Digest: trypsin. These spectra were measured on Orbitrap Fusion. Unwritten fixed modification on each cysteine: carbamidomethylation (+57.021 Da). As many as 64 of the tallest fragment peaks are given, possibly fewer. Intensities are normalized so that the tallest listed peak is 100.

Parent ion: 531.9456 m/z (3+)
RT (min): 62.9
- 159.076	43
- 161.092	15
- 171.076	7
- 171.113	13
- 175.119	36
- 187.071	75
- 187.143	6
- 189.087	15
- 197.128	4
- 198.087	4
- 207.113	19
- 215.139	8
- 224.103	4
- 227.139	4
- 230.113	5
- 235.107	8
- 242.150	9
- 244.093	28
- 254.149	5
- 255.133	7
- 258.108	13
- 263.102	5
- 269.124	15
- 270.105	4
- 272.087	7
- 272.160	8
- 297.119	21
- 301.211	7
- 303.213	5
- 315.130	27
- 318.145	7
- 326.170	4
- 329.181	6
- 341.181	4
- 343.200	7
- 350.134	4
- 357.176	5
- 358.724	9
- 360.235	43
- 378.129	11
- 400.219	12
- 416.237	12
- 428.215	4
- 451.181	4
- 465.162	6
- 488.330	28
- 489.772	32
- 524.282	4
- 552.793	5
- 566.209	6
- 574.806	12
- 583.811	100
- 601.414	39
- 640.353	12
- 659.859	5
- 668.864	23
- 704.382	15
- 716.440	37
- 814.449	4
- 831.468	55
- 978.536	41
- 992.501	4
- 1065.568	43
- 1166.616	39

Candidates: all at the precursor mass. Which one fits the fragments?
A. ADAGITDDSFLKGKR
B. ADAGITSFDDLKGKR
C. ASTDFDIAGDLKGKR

Which one? B, ADAGITSFDDLKGKR. Matched b and y ions stand at 16 for A, 22 for B and 9 for C.

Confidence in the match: 0.99
Labelled peaks: y1 = 175.119 | y2 = 303.213 | y3 = 360.235 | y4 = 488.330 | y5 = 601.414 | y5++ = 301.211 | y6 = 716.440 | y6++ = 358.724 | y7 = 831.468 | y7++ = 416.237 | y8 = 978.536 | y8++ = 489.772 | y9 = 1065.568 | y10 = 1166.616 | y10++ = 583.811 | y11++ = 640.353 | y12++ = 668.864 | y13++ = 704.382 | b2 = 187.071 | b3 = 258.108 | b4 = 315.130 | b5 = 428.215 | y9-H2O++ = 524.282 | y10-H2O++ = 574.806 | y12-H2O++ = 659.859 | b4-H2O = 297.119 | a2 = 159.076 | a3 = 230.113 | a5 = 400.219 | int TS-CO = 161.092 | int TS-H2O = 171.076 | int GI = 171.113 | int IT-CO = 187.143 | int TS = 189.087 | int IT-H2O = 197.128 | int SF-CO = 207.113 | int IT = 215.139 | int SF = 235.107 | int AGI = 242.150 | int DAG = 244.093 | int GIT-H2O = 254.149 | int FD = 263.102 | int GIT = 272.160 | int AGIT = 343.200 | int SFD = 350.134 | int DAGI = 357.176 | int FDD = 378.129 | int TSFD = 451.181 | int SFDD = 465.162